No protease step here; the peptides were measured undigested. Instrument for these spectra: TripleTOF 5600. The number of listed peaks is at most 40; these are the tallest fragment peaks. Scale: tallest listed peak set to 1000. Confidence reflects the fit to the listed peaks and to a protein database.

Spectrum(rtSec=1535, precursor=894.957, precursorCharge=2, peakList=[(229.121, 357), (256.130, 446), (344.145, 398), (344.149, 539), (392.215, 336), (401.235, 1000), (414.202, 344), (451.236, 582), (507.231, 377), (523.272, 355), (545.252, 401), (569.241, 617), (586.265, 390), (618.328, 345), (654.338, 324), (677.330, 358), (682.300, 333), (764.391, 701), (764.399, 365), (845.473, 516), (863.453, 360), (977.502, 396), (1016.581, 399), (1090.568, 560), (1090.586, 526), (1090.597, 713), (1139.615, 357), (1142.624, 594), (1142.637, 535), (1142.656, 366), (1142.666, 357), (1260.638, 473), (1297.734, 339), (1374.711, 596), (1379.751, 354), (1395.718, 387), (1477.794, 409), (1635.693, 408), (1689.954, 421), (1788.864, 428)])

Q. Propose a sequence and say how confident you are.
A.
#1 DIDANGILNVSAVDKSTG (prob. 99%)

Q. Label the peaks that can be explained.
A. 229.121 (b2) | 344.145 (b3) | 392.215 (y4) | 414.202 (IDAN internal) | 507.231 (y5) | 682.300 (b7-NH3) | 764.391 (y8) | 863.453 (y9) | 977.502 (y10) | 1090.568 (y11) | 1374.711 (y14)

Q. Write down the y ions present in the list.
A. y4, y5, y8, y9, y10, y11 and y14.

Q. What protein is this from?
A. Heat shock cognate 71 kDa protein (HSPA8, P11142), residues 479 to 496.

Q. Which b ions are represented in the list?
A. b2 and b3.

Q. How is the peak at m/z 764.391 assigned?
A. That peak, m/z 764.391, is y8: the last 8 residues (SAVDKSTG), charge 1+.